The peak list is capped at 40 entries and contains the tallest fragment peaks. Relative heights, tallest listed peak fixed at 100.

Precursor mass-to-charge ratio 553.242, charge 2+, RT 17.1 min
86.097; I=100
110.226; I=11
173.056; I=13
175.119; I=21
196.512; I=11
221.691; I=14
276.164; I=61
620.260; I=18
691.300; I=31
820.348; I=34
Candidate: DGIEANDDTR (confidence 0.99)
Calculated mass: 1104.4683 Da
Intensity explained: 89%
Cleavages seen: 6 of 9
Source protein: Aspartate--tRNA ligase (aspS, Q04I59)
Observed mass: 1104.469 Da
Assigned peaks: 175.119 is y1; 276.164 is y2; 620.260 is y5; 691.300 is y6; 820.348 is y7; 173.056 is b2; 86.097 is immonium L/I

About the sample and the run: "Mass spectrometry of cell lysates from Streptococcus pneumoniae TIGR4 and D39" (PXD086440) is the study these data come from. The study's record names Streptococcus pneumoniae TIGR4 and Streptococcus pneumoniae D39. Cell lysates of Streptococcus pneumoniae strains TIGR4, a TIGR4 prp deletion mutant and D39 were fractionated by size-exclusion chromatography to identify an unknown protease. Protein bands from SDS-PAGE of the collected fractions were excised and identified by LC-MS/MS. Experimental condition: strain: D39; genotype: wild type; material: cell lysate; extract: size-exclusion fractions 4-5, >10 kDa, SDS-PAGE band. Protease used: trypsin. MS instrument: Q Exactive HF.